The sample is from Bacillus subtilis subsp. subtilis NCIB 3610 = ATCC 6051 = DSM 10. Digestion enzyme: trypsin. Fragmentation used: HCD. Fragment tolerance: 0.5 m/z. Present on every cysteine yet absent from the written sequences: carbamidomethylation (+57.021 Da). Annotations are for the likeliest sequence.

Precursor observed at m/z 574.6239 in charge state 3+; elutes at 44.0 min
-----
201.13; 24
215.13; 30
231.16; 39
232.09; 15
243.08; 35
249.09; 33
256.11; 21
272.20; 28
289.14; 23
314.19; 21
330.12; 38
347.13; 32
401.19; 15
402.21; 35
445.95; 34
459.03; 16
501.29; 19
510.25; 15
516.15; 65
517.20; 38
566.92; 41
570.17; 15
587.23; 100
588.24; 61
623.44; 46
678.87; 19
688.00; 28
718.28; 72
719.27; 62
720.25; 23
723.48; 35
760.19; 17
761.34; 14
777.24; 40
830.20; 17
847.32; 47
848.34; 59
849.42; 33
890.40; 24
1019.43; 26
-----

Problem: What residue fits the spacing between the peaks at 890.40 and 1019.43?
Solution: Delta = 129.03; match: glutamate (E) (residue mass 129.04).

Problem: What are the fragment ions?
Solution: [(777.24, "y6"), (890.40, "y7 +I"), (445.95, "y7(2+)"), (1019.43, "y8 +E"), (510.25, "y8(2+)"), (566.92, "y9(2+) +L"), (623.44, "y10(2+) +L"), (688.00, "y11(2+) +E"), (723.48, "y12(2+) +A"), (760.19, "y6-17"), (501.29, "y8-18(2+)"), (678.87, "y11-18(2+)"), (330.12, "b3-18"), (249.09, "a2"), (459.03, "y11(3+) or b4-18")]

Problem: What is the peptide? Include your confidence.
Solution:
- EFAELLEISEEERK [0.99]